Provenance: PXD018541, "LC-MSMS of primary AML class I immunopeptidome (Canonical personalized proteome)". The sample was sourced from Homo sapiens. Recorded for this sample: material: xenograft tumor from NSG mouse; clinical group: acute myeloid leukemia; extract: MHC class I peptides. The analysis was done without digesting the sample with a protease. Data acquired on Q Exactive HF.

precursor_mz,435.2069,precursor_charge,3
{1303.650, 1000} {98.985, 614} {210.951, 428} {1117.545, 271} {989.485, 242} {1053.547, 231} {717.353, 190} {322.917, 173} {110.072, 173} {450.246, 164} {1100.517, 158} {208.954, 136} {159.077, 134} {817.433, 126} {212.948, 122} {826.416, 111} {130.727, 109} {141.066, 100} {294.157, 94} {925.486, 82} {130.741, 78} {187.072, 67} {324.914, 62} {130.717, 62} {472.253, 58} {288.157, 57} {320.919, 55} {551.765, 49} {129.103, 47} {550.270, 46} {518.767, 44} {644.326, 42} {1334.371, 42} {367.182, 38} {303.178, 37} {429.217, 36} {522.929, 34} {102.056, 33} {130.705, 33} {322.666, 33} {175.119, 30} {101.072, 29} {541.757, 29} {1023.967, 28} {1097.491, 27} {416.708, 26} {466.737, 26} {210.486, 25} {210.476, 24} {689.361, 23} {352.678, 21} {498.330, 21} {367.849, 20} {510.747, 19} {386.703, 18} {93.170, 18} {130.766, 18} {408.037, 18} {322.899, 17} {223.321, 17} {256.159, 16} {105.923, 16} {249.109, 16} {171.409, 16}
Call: GEQGDIEPRRM[Oxidation]
Est. probability: 98%
Alternative assignments: nothing close
Mods: oxidation on M11
Calculated mass: 1302.5986 Da
Precursor mass error: +0.2 ppm
Bonds covered: 6 of 10
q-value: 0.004
Protein match: Ras GTPase-activating protein-binding protein 1 (G3BP1, Q13283)
Protein positions: 323-333
Organism: Homo sapiens
Neutral mass: 1302.599 Da
Residues whose order the peaks leave open: G1-E2, P8-M11
What each peak is: 101.072 [immonium Q], 102.056 [immonium E], 159.077 [a2], 187.072 [b2], 256.159 [y4-CH4SO++], 288.157 [y4++], 352.678 [y5++], 466.737 [y7++], 550.270 [y9-H2O++], 817.433 [y6], 925.486 [y8-CH4SO], 989.485 [y8], 1053.547 [y9-CH4SO], 1100.517 [y9-NH3], 1117.545 [y9]